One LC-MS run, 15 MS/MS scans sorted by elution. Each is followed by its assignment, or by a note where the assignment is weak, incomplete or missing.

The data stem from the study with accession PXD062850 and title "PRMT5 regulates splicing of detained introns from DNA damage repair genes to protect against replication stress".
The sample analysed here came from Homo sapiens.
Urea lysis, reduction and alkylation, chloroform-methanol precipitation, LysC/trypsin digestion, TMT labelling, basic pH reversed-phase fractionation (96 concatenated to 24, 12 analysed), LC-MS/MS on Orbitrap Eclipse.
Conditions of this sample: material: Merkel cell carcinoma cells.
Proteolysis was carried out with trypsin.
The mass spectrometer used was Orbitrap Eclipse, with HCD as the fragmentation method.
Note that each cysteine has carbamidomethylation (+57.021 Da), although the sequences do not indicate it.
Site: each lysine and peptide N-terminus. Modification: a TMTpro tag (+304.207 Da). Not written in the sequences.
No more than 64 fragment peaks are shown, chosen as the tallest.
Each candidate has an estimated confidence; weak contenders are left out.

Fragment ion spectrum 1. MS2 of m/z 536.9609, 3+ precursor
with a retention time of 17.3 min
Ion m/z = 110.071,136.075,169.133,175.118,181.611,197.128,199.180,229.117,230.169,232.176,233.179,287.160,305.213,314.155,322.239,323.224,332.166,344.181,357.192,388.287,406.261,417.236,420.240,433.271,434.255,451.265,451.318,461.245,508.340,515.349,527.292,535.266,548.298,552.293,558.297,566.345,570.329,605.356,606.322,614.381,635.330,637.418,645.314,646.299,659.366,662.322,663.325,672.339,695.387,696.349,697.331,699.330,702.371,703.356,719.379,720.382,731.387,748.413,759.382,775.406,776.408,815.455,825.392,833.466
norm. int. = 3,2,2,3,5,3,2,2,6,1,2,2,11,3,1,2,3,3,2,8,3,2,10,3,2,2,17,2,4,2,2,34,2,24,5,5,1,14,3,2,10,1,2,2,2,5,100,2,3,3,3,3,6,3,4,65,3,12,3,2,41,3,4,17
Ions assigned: {"451.318": "y_1 +K", "508.340": "y_2 +G", "605.356": "y_3 +D[-18.0106]", "720.382": "y_4 +D", "833.466": "y_5 +L", "417.236": "y_5^2+", "420.240": "b_1 +D", "535.266": "b_2 +D", "663.325": "b_3 +Q", "776.408": "b_4 +L", "702.371": "y_4-H2O", "703.356": "y_4-NH3", "815.455": "y_5-H2O", "645.314": "b_3-H2O", "646.299": "b_3-NH3", "759.382": "b_4-NH3", "635.330": "a_3", "748.413": "a_4", "229.117": "internal LD", "305.213": "tag ion"}
Candidate: DDQLLDD[-18.0106]GK
Match confidence: good, 85%
Next best: something unlisted (speculative, 15%)

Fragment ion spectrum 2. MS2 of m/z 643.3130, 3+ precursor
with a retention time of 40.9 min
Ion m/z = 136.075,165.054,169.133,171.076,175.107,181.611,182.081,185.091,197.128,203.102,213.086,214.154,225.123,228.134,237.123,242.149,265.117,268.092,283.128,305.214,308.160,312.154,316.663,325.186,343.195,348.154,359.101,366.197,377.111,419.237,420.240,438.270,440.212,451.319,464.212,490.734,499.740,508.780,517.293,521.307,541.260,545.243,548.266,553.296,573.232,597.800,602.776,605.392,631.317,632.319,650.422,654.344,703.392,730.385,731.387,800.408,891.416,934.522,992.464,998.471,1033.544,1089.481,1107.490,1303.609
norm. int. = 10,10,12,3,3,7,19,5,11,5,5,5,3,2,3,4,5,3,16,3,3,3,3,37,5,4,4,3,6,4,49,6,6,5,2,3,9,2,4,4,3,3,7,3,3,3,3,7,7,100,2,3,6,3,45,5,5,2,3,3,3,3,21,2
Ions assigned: {"182.081": "y_1 +Y", "283.128": "y_2 +T", "420.240": "b_1 +D", "517.293": "b_2 +P", "632.319": "b_3 +D", "731.387": "b_4 +V", "891.416": "b_5 +C", "992.464": "b_6 +T", "1107.490": "b_7 +D", "1303.609": "b_9 +PV", "265.117": "y_2-H2O", "1089.481": "b_7-H2O", "703.392": "a_4", "169.133": "internal PV-CO", "175.107": "internal TT-CO", "185.091": "internal PD-CO", "197.128": "internal PV", "203.102": "internal TT", "213.086": "internal PD", "214.154": "internal QL-CO", "228.134": "internal VQ", "242.149": "internal QL", "312.154": "internal PDV", "325.186": "internal PVQ", "343.195": "internal QLT", "359.101": "internal CTD-H2O", "377.111": "internal CTD", "438.270": "internal PVQL", "440.212": "internal DPVQ", "573.232": "internal PDVCT", "136.075": "Imm-Y", "305.214": "tag ion"}
Candidate: DPDVCTDPVQLTTY
Match confidence: firm, 99%

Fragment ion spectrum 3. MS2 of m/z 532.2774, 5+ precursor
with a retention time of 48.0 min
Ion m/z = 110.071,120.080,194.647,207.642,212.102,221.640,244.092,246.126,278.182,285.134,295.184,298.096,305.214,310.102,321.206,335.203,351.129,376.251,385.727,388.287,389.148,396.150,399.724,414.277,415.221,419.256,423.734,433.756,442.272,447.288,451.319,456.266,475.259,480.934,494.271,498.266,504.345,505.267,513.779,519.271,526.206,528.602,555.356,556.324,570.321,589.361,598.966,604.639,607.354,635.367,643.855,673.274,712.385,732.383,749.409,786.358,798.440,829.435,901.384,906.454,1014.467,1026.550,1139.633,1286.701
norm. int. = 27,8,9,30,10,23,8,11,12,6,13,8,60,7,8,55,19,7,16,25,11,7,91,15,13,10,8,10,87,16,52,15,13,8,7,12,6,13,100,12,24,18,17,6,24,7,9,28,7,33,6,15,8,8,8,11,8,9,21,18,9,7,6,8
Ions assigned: {"451.319": "y_1 +K", "635.367": "y_3 +DS[-18.0106]", "749.409": "y_4 +N", "423.734": "y_5^2+ +P", "442.272": "b_1 +H", "221.640": "b_1^2+", "555.356": "b_2 +L", "278.182": "b_2^2+", "335.203": "b_3^2+ +N", "798.440": "b_4 +E", "399.724": "b_4^2+", "456.266": "b_5^2+ +I", "1026.550": "b_6 +D", "513.779": "b_6^2+", "1139.633": "b_7 +L", "570.321": "b_7^2+", "1286.701": "b_8 +F", "643.855": "b_8^2+", "712.385": "b_9^2+ +H", "475.259": "b_9^3+", "528.602": "b_10^3+ +C", "906.454": "b_12^2+ +ID", "604.639": "b_12^3+", "732.383": "y_4-NH3", "829.435": "y_5-NH3", "415.221": "y_5-NH3^2+", "505.267": "b_6-NH3^2+", "414.277": "a_1", "212.102": "internal PN", "244.092": "internal NE", "285.134": "internal FH", "298.096": "internal HC", "389.148": "internal CID", "396.150": "internal PNDS[-18.0106]", "526.206": "internal HCID", "110.071": "Imm-H", "120.080": "Imm-F", "305.214": "tag ion"}
Candidate: HLNEIDLFHCIDPNDS[-18.0106]K
Match confidence: tentative, 50%
Next best: HLNEIDLFHCIDPND[-18.0106]SK (tentative, 40%)
Too few site-determining ions to place the modification firmly.

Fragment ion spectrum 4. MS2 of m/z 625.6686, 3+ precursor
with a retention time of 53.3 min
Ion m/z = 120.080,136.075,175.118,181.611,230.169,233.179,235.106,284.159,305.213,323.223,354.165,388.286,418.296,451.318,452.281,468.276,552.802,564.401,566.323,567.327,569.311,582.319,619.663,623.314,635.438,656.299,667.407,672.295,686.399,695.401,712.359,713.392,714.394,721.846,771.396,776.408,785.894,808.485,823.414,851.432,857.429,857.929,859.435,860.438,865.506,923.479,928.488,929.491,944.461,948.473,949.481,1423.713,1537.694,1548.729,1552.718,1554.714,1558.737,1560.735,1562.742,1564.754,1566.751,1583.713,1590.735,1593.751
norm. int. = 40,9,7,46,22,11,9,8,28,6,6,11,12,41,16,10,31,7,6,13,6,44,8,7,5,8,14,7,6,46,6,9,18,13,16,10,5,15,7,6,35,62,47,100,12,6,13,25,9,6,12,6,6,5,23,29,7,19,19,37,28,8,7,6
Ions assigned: nothing assigned
Candidate: unidentified

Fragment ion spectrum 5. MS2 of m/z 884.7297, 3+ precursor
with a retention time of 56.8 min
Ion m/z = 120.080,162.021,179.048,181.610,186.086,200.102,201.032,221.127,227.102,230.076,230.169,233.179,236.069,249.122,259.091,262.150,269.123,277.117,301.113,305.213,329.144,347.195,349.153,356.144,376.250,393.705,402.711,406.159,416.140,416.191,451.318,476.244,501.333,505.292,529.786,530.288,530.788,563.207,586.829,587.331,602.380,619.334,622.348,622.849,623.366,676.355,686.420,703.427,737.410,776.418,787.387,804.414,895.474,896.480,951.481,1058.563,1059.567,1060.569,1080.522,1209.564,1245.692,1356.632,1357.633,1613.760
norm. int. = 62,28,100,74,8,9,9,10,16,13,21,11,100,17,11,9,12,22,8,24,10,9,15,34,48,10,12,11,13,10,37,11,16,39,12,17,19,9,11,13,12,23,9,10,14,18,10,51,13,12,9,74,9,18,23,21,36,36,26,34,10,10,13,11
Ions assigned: {"179.048": "y_1 +C", "236.069": "y_2 +G", "349.153": "y_3 +I", "376.250": "b_1 +A", "505.292": "b_2 +E", "619.334": "b_3 +N", "676.355": "b_4 +G", "804.414": "b_5 +Q", "951.481": "b_6 +F", "1080.522": "b_7 +E", "1209.564": "b_8 +E", "1356.632": "b_9 +F", "787.387": "b_5-NH3", "776.418": "a_5", "186.086": "internal GQ", "221.127": "internal TF-CO", "230.076": "internal ND", "249.122": "internal TF", "259.091": "internal EE", "277.117": "internal FE", "301.113": "internal ENG", "329.144": "internal NDV", "406.159": "internal FEE", "416.140": "internal GEND", "120.080": "Imm-F", "305.213": "tag ion", "1357.633": "b_9 13C"}
Candidate: AENGQFEEFGQTFGENDVIGC
Match confidence: firm, 99%

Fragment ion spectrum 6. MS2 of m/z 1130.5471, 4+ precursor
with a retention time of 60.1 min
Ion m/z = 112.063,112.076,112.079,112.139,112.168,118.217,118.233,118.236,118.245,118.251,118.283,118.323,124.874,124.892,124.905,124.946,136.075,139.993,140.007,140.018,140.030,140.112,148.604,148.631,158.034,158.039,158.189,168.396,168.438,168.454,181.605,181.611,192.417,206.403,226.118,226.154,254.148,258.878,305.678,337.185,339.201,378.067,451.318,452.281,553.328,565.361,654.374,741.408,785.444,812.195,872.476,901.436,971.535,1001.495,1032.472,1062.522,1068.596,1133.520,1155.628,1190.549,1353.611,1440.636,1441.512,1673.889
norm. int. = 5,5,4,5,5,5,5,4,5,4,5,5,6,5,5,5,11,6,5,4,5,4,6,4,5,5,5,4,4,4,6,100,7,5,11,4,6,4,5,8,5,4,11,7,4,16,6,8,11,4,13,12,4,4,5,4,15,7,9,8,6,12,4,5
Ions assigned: {"451.318": "y_1 +K", "565.361": "y_2 +N", "785.444": "y_4 +GY", "872.476": "y_5 +S", "971.535": "y_6 +V", "1068.596": "y_7 +P", "1155.628": "y_8 +S", "452.281": "b_1 +F", "553.328": "b_2 +T", "654.374": "b_3 +T", "741.408": "b_4 +S", "901.436": "b_5 +C", "1032.472": "b_6 +M", "1133.520": "b_7 +T", "1190.549": "b_8 +G", "1353.611": "b_9 +Y", "1440.636": "b_10 +S", "254.148": "internal PGV", "339.201": "internal PQL", "136.075": "Imm-Y"}
Candidate: FTTSCMTGYSPQLQGLSSGGSGSYSPGVTYSPVSGYNK selected as M+1
Match confidence: good, 90%

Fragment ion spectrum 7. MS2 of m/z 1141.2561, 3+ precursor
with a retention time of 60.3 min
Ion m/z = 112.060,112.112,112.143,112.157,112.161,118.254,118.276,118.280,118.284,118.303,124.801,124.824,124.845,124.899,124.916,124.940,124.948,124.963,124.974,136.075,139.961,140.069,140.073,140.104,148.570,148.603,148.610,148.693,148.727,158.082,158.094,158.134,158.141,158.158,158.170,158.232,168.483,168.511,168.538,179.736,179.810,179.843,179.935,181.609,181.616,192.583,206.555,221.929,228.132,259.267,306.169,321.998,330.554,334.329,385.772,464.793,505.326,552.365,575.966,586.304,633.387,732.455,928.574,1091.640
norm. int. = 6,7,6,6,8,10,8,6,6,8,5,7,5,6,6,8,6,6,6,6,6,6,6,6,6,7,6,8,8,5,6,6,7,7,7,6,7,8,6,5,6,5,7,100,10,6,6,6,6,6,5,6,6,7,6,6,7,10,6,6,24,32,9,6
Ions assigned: {"552.365": "y_2 +TK", "505.326": "b_2 +TV", "633.387": "b_3 +Q", "732.455": "b_4 +V", "928.574": "b_6 +PV", "1091.640": "b_7 +Y", "136.075": "Imm-Y"}
Candidate: TVQVPVYSEQEYQLYLHDDAWTK selected as M+1
Match confidence: fair, 80%
Next best: something unlisted (speculative, 20%)

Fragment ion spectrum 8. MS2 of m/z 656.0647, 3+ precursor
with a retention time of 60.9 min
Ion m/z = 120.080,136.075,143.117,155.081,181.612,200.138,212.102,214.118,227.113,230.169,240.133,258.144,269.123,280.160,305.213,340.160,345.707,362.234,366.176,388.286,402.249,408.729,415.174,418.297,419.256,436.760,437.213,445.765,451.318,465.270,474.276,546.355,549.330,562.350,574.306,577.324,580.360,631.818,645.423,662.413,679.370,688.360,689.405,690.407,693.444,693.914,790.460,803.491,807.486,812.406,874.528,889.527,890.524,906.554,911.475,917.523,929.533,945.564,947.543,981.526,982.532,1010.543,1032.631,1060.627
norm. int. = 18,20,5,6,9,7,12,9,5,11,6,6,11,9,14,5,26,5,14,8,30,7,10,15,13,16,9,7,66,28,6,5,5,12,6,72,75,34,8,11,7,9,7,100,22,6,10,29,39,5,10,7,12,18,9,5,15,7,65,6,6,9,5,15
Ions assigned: {"451.318": "y_1 +K", "580.360": "y_2 +E", "693.444": "y_3 +L", "807.486": "y_4 +N", "906.554": "y_5 +V", "362.234": "b_1 +G", "577.324": "b_3 +SQ", "690.407": "b_4 +I", "803.491": "b_5 +I", "890.524": "b_6 +S", "947.543": "b_7 +G", "1060.627": "b_8 +I", "562.350": "y_2-H2O", "790.460": "y_4-NH3", "889.527": "y_5-NH3", "929.533": "b_7-H2O", "549.330": "a_3", "662.413": "a_4", "1032.631": "a_8", "214.118": "internal VN", "240.133": "internal ISG-H2O", "258.144": "internal ISG", "305.213": "tag ion"}
Candidate: GSQIISGIVNLEK
Match confidence: firm, 99%

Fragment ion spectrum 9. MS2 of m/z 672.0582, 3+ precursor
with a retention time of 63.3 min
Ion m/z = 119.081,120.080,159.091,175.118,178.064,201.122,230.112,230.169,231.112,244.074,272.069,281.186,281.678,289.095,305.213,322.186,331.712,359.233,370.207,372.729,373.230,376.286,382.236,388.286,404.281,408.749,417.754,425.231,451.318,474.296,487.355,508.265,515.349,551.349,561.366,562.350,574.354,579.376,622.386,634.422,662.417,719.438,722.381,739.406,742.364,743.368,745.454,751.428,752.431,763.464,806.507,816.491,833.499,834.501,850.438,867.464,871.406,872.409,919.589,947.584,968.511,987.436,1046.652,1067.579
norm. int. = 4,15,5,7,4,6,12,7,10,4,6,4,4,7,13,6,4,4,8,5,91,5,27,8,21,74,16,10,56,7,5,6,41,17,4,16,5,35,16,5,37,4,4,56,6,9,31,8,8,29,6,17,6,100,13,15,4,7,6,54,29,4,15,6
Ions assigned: {"451.318": "y_1 +K", "579.376": "y_2 +Q", "739.406": "y_3 +C", "370.207": "y_3^2+", "867.464": "y_4 +Q", "968.511": "y_5 +T", "1067.579": "y_6 +V", "515.349": "b_2 +PL", "662.417": "b_3 +F", "763.464": "b_4 +T", "834.501": "b_5 +A", "947.584": "b_6 +L", "1046.652": "b_7 +V", "561.366": "y_2-H2O", "562.350": "y_2-NH3", "281.678": "y_2-NH3^2+", "722.381": "y_3-NH3", "850.438": "y_4-NH3", "745.454": "b_4-H2O", "816.491": "b_5-H2O", "487.355": "a_2", "634.422": "a_3", "806.507": "a_5", "919.589": "a_6", "201.122": "internal VT", "230.112": "internal TQ", "289.095": "internal QC", "120.080": "Imm-F", "305.213": "tag ion"}
Candidate: PLFTALVTQCQK
Match confidence: firm, 99%

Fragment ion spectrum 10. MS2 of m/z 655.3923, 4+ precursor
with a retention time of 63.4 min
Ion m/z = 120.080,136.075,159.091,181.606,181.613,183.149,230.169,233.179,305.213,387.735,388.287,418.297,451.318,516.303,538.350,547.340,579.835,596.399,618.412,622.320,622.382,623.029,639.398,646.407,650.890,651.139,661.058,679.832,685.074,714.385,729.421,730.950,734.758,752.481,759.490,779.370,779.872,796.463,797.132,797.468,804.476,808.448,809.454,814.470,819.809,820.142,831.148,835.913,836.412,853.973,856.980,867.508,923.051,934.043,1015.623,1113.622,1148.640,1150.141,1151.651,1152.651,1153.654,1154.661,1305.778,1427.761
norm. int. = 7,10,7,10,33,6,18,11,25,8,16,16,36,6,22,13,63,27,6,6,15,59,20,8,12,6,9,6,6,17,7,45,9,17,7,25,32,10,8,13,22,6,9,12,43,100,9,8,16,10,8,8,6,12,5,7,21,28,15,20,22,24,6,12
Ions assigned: nothing assigned
Candidate: no confident match

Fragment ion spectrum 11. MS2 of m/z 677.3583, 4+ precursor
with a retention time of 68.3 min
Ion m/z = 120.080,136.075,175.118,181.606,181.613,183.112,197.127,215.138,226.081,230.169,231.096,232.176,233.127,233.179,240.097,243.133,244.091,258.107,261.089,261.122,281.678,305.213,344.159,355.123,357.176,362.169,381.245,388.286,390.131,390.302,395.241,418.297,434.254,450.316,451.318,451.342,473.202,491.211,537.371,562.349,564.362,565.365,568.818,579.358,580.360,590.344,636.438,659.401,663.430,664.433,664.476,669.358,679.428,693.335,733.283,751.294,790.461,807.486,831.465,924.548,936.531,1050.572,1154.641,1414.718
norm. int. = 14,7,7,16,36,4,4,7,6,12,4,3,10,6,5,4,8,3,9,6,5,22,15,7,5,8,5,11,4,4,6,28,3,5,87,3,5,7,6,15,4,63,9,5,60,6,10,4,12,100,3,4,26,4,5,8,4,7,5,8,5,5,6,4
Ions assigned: {"451.318": "y_1 +K", "580.360": "y_2 +E", "679.428": "y_3 +V", "807.486": "y_4 +Q", "936.531": "y_5 +E", "1050.572": "y_6 +N", "418.297": "b_1 +L", "565.365": "b_2 +F", "664.433": "b_3 +V", "924.548": "b_5 +PY", "1154.641": "b_7 +TE", "1414.718": "b_9 +ME", "562.349": "y_2-H2O", "281.678": "y_2-H2O^2+", "790.461": "y_4-NH3", "395.241": "y_4-H2O^2+", "390.302": "a_1", "537.371": "a_2", "636.438": "a_3", "197.127": "internal VP", "215.138": "internal EI-CO", "226.081": "internal EN-H2O", "231.096": "internal TE", "233.127": "internal PY-CO", "240.097": "internal EQ-H2O", "243.133": "internal EI", "244.091": "internal EN", "258.107": "internal EQ", "261.089": "internal EM", "261.122": "internal PY", "344.159": "internal PYT-H2O", "357.176": "internal IEN", "362.169": "internal PYT", "390.131": "internal EME", "491.211": "internal PYTE", "751.294": "internal PYTEME", "120.080": "Imm-F", "136.075": "Imm-Y", "305.213": "tag ion"}
Candidate: LFVPYTEMEIENEQVEK
Match confidence: firm, 99%

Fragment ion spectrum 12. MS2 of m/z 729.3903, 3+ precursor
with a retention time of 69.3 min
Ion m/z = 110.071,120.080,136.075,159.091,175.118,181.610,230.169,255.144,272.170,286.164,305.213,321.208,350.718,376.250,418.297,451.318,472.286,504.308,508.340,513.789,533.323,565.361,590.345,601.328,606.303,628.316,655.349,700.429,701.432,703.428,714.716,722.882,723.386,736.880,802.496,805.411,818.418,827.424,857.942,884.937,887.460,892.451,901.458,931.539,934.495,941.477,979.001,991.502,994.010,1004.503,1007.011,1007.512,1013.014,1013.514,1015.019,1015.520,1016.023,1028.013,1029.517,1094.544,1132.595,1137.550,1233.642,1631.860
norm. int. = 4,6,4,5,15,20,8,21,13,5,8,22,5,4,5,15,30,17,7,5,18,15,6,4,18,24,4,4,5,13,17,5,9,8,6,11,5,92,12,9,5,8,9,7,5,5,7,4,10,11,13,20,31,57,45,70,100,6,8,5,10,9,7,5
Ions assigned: {"175.118": "y_1 +R", "272.170": "y_2 +P", "472.286": "y_4 +SL", "601.328": "y_5 +E", "934.495": "y_8 +GYI", "1132.595": "y_10 +PT", "1233.642": "y_11 +T", "827.424": "y_15^2+", "884.937": "y_16^2+ +D", "418.297": "b_1 +L", "533.323": "b_2 +D", "590.345": "b_3 +G", "703.428": "b_4 +L", "802.496": "b_5 +V", "255.144": "y_2-NH3", "818.418": "y_15-H2O^2+", "723.386": "prec-H2O^3+", "136.075": "Imm-Y", "305.213": "tag ion"}
Candidate: LDGLVETPTGYIESLPR and a sodium ion in place of a proton (+21.982 Da), position not fixed by the fragments
Match confidence: good, 90%

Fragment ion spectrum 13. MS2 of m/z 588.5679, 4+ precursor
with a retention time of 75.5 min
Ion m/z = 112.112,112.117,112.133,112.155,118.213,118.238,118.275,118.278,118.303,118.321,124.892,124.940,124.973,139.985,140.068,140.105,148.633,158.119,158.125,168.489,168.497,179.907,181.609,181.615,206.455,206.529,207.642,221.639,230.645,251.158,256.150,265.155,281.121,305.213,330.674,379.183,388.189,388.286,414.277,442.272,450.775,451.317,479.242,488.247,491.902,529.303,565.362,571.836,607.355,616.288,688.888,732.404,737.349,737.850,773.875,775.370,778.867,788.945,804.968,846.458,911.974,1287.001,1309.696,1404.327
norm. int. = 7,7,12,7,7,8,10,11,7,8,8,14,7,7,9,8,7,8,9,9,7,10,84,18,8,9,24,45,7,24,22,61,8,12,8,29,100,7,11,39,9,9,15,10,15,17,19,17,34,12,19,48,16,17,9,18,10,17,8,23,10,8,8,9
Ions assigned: {"451.317": "y_1 +K", "565.362": "y_2 +N", "571.836": "y_7^2+", "607.355": "y_8^2+ +A", "688.888": "y_9^2+ +Y", "732.404": "y_10^2+ +S", "788.945": "y_11^2+ +L", "846.458": "y_12^2+ +D", "911.974": "y_13^2+ +M", "442.272": "b_1 +H", "221.639": "b_1^2+", "529.303": "b_2 +S", "265.155": "b_2^2+", "330.674": "b_3^2+ +M", "775.370": "b_4 +D", "388.189": "b_4^2+", "488.247": "b_6^2+ +LS", "737.349": "b_10^2+", "256.150": "b_2-H2O^2+", "379.183": "b_4-H2O^2+", "479.242": "b_6-H2O^2+", "778.867": "b_11-H2O^2+", "414.277": "a_1", "305.213": "tag ion", "737.850": "b_10^2+ 13C"}
Candidate: HSMDLSYALETVLNK with a sodium ion in place of a proton (+21.982 Da) (unlocalised)
Match confidence: good, 90%

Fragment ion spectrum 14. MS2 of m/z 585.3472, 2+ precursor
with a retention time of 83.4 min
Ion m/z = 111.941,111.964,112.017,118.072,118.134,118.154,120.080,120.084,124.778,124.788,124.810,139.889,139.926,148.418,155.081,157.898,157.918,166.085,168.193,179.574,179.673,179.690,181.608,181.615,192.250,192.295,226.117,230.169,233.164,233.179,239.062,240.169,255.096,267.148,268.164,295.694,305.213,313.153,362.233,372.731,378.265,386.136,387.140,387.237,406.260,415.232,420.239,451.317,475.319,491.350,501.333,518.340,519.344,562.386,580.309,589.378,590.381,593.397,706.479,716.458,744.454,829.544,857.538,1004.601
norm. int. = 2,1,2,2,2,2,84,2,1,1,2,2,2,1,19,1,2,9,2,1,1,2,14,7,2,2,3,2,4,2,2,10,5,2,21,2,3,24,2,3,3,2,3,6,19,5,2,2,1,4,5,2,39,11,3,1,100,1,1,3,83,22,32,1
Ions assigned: {"166.085": "y_1 +F", "313.153": "y_2 +F", "580.309": "y_5 +PGL", "406.260": "b_1 +T", "519.344": "b_2 +L", "590.381": "b_3 +A", "744.454": "b_5 +PG", "857.538": "b_6 +L", "1004.601": "b_7 +F", "501.333": "b_2-H2O", "378.265": "a_1", "491.350": "a_2", "562.386": "a_3", "716.458": "a_5", "829.544": "a_6", "155.081": "internal PG", "226.117": "internal APG", "268.164": "internal PGL", "415.232": "internal PGLF", "120.080": "Imm-F", "305.213": "tag ion"}
Candidate: TLAPGLFF
Match confidence: firm, 98%

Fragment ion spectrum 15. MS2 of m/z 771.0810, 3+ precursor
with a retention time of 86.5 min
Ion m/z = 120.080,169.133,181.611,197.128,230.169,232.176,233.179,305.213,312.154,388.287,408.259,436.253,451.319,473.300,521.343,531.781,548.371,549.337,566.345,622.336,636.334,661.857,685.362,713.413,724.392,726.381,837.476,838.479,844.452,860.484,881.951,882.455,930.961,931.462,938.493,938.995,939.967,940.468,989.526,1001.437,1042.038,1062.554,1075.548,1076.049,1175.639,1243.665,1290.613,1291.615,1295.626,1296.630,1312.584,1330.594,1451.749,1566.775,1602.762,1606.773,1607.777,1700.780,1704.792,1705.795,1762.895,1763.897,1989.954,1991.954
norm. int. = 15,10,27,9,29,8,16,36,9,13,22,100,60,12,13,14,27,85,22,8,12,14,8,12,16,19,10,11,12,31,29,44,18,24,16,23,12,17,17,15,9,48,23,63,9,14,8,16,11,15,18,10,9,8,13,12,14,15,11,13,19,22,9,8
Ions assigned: nothing assigned
Candidate: none found